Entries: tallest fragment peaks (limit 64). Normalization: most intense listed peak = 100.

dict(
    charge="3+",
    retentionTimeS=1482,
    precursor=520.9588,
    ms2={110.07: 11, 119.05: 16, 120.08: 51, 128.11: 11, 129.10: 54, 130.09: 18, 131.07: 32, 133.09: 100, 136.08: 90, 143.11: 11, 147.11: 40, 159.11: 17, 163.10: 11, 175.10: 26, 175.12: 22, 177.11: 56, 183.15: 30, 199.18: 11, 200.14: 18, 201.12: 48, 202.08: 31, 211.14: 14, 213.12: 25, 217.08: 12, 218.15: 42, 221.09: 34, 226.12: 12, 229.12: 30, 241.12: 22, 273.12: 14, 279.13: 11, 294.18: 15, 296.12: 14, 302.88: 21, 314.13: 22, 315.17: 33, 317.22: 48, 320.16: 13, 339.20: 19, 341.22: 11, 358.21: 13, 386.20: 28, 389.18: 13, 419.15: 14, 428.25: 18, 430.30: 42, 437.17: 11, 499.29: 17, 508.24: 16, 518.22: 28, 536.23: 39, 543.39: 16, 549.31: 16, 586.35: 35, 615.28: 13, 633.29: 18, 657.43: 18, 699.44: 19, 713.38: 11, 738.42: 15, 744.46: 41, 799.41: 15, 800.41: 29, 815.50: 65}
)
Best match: YGVSEPLASNIIVAK - 99%
Explained intensity: 52%; Bonds covered: 12 of 14; From protein: Titin (Ttn, A2ASS6); Species: Mus musculus; Neutral mass: 1559.855 Da
Matched peaks: y1-H2O 129.10, y1-NH3 130.09, immonium Y 136.08, y1 147.11, y3++ 159.11, y2-H2O 200.14, y2-NH3 201.12, y2 218.15, b2 221.09, internal ASN 273.12, internal SEP-H2O 296.12, internal SEP 314.13, internal SNI 315.17, y3 317.22, b3 320.16, internal NII 341.22, internal LASN 386.20, b4-H2O 389.18, internal SNII 428.25, y4 430.30, a5 508.24, b5-H2O 518.22, b5 536.23, y5 543.39, b6-H2O 615.28, b6 633.29, y6 657.43, y7 744.46, y8 815.50

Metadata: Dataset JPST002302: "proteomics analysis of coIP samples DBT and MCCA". Sample species: Mus musculus. The sample: genotype: wild type; treatment: anti-MCCA antibody pull-down. Protein cleavage by trypsin. Acquisition: HCD on Q Exactive.